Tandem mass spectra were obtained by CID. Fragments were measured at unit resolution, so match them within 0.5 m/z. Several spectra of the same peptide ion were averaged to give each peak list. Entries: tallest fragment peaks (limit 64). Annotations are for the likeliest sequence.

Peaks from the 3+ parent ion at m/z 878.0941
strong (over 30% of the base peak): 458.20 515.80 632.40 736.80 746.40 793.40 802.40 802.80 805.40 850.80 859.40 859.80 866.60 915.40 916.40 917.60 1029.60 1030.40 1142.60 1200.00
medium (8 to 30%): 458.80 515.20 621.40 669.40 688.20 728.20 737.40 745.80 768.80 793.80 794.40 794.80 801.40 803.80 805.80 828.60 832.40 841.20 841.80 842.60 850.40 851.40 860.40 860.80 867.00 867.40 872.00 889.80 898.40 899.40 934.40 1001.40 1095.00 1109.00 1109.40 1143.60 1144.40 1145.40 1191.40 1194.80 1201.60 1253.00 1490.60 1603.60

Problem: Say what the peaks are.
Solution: 632.40 = y6; 915.40 = y8; 458.20 = y8^2+; 1142.60 = y10; 621.40 = y11^2+; 805.40 = y15^2+; 934.40 = y17^2+; 1109.00 = y20^2+; 1144.40 = y21^2+; 1194.80 = y22^2+; 1490.60 = b14; 745.80 = b14^2+; 1603.60 = b15; 802.40 = b15^2+; 859.80 = b16^2+; 1001.40 = b18^2+; 1200.00 = b22^2+; 801.40 = y7-17; 736.80 = b14-18^2+; 793.40 = b15-18^2+; 850.40 = b16-18^2+; 898.40 = y16^2+ or y8-17; 1029.60 = y9 or b19^2+; 916.40 = y8 isotope

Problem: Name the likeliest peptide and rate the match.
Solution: DETASYVAWGHSSVINPWGEVISK, high

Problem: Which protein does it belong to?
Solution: Omega-amidase NIT2 (nit2, Q4VBV9), residues 211 to 234.

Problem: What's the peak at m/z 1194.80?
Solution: m/z: 1194.80 | Ion: y22^2+ | Description: the last 22 residues (TASYVAWGHSSVINPWGEVISK), charge 2+

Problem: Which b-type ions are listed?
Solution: b14, b15, b16, b18 and b22.